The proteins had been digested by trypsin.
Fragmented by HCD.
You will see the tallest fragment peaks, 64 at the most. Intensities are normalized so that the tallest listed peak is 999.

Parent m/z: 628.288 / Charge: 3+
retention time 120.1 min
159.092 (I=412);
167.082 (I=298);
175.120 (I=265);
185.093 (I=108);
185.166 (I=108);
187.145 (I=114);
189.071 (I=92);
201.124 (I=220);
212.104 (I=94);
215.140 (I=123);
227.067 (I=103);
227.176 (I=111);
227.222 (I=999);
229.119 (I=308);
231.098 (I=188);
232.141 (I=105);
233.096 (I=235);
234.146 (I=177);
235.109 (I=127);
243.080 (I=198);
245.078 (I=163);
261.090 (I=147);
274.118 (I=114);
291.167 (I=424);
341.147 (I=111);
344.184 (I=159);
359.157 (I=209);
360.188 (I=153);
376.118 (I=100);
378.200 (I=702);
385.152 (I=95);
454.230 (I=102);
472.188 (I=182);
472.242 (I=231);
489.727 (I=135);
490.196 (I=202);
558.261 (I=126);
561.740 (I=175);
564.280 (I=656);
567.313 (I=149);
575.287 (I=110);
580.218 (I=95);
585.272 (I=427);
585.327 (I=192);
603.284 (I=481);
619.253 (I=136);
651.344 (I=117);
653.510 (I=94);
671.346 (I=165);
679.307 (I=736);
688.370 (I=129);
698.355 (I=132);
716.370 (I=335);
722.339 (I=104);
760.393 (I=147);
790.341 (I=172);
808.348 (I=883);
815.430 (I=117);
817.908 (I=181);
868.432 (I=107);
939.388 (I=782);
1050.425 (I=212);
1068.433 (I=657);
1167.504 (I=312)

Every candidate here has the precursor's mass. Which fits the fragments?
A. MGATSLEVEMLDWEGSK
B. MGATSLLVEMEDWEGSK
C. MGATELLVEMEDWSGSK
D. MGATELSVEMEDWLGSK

C (MGATELLVEMEDWSGSK). Matches (b and y ions) = 3 for A, 3 for B, 14 for C and 5 for D.

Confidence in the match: 90%
Annotated peaks: 808.348 -> y7+ | 939.388 -> y8+ | 679.307 -> y6+ | 378.200 -> y4+ | 1068.433 -> y9+ | 564.280 -> y5+ | 603.284 -> b6+ | 585.272 -> b6-H2O+ | 291.167 -> y3+ | 159.092 -> immonium W | 716.370 -> b7+ | 1167.504 -> y10+ | 229.119 -> int VE | 233.096 -> int EM-CO | 201.124 -> int VE-CO | 1050.425 -> y9-H2O+ | 359.157 -> int GATE | 490.196 -> b5+ | 243.080 -> int EM-H2O | 231.098 -> int TE | 472.188 -> b5-H2O+ | 234.146 -> y2+ | 790.341 -> y7-H2O+ | 245.078 -> int ED | 344.184 -> int TEL | 360.188 -> y4-H2O+ | 261.090 -> int EM | 698.355 -> b7-H2O+ | 688.370 -> a7+ | 815.430 -> b8+ | 274.118 -> int WS | 227.176 -> int LL | 575.287 -> a6+ | 227.067 -> int ED-H2O | 376.118 -> int MED | 189.071 -> b2+